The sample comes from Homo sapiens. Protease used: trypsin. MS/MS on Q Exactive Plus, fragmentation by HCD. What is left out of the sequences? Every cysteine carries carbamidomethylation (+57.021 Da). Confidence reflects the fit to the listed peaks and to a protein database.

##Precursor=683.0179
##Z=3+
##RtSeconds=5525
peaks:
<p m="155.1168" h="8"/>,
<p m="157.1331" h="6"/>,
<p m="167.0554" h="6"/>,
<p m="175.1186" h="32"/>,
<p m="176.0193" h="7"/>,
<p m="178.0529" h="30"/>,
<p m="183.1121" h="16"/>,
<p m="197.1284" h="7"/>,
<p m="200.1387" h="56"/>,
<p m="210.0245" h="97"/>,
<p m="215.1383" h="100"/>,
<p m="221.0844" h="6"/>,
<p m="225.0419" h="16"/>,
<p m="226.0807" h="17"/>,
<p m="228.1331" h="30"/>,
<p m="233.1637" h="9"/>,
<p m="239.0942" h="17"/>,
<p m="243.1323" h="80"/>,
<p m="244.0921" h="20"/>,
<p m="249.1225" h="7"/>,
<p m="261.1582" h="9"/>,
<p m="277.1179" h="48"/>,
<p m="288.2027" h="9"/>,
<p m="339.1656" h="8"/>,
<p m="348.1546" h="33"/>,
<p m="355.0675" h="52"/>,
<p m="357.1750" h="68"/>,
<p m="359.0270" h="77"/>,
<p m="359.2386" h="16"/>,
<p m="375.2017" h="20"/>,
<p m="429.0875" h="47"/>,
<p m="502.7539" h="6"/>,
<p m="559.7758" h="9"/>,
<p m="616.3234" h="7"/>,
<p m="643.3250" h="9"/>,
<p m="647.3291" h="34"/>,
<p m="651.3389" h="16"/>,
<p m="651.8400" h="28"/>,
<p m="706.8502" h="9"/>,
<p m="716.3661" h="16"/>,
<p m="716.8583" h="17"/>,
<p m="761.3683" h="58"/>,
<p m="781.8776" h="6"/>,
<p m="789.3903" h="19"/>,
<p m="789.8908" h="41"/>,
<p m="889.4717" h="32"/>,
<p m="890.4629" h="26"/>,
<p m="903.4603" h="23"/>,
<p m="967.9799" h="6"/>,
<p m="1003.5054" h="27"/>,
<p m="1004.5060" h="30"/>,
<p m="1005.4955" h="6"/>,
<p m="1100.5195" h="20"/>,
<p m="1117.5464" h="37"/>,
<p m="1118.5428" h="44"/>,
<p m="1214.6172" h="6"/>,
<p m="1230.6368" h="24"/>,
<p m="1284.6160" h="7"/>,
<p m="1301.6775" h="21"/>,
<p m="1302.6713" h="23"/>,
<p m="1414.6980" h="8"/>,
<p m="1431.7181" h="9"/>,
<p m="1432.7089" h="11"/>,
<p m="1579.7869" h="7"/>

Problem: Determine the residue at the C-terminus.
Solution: Arginine, i.e. R.

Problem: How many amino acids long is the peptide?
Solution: A total of 17 residues.

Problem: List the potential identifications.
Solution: LENLFEALNNKNCQALR
How sure: 99%

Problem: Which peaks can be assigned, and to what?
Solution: 175.1186 y1, 288.2027 y2, 359.2386 y3, 647.3291 y5, 761.3683 y6, 889.4717 y7, 1003.5054 y8, 1117.5464 y9, 1230.6368 y10, 1301.6775 y11, 651.3389 y11^2, 789.3903 y13^2, 243.1323 b2, 357.1750 b3, 1100.5195 y9-NH3, 706.8502 y12-H2O^2, 339.1656 b3-H2O, 215.1383 a2, 348.1546 internal FEA, 375.2017 internal NLF, 1004.5060 y8+i, 1118.5428 y9+i, 1302.6713 y11+i

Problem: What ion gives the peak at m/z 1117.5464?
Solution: The signal at m/z 1117.5464 is annotated y9: the last 9 residues (NNKNCQALR), charge 1+.

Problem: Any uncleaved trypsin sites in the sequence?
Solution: 1 altogether: after K11.

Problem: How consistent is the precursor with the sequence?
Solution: Expected m/z 683.0178; deviation +0.1 ppm.